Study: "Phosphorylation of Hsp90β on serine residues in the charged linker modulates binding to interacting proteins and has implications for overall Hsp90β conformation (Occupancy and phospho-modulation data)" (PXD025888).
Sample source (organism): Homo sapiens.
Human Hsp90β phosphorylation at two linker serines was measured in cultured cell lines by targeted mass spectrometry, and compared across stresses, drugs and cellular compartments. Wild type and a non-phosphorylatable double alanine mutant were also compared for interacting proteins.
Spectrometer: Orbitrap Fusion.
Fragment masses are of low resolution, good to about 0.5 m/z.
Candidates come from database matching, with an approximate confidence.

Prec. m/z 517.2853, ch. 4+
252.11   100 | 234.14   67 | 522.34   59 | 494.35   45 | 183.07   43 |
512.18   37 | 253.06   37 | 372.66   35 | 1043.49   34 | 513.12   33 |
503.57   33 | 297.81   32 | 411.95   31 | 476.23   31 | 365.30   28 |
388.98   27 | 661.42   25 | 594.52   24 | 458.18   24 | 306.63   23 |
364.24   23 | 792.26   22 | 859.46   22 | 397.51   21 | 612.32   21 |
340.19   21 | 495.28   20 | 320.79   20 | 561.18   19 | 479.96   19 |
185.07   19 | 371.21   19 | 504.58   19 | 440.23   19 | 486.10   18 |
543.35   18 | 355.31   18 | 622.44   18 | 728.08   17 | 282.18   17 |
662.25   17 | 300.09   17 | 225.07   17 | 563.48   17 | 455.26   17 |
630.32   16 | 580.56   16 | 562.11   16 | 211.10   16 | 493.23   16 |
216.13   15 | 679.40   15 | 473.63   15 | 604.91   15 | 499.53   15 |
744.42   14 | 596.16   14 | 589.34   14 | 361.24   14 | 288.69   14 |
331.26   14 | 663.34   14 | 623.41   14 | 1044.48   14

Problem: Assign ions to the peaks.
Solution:
- y3^2+, 183.07
- y2-H2O or b2-H2O, 234.14
- y2 or b2, 252.11
- b5^2+, 306.63
- b6^2+, 355.31
- a3, 361.24
- y3, 365.30
- b3-H2O, 371.21
- y6^2+, 372.66
- b3, 388.98
- b7^2+, 411.95
- b8^2+, 455.26
- b4-H2O, 458.18
- b4, 476.23
- y4, 494.35
- y4 M+1, 495.28
- b9^2+, 512.18
- y9^2+, 522.34
- b10^2+, 561.18
- b5, 612.32
- y5, 630.32
- y12^2+, 679.40
- y13^2+, 728.08
- y6, 744.42
- y7, 859.46
- y9, 1043.49
- y9 M+1, 1044.48

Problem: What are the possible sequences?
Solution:
- K[Label:13C(6)15N(2)]DHSK[Label:13C(6)15N(2)]PISNPSDNK[Label:13C(6)15N(2)]ELPK[Label:13C(6)15N(2)] (prob. 99%)

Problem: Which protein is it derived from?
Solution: Trans-Golgi network integral membrane protein 2 (TGOLN2, O43493), residues 260 to 277.

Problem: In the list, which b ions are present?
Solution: b3, b4, b5, b6, b7, b8, b9 and b10.

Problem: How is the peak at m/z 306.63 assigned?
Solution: The annotation at m/z 306.63 is b5^2+, which stands for the first 5 residues (KDHSK), charge 2+.

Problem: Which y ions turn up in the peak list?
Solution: y3, y4, y5, y6, y7, y9, y12 and y13.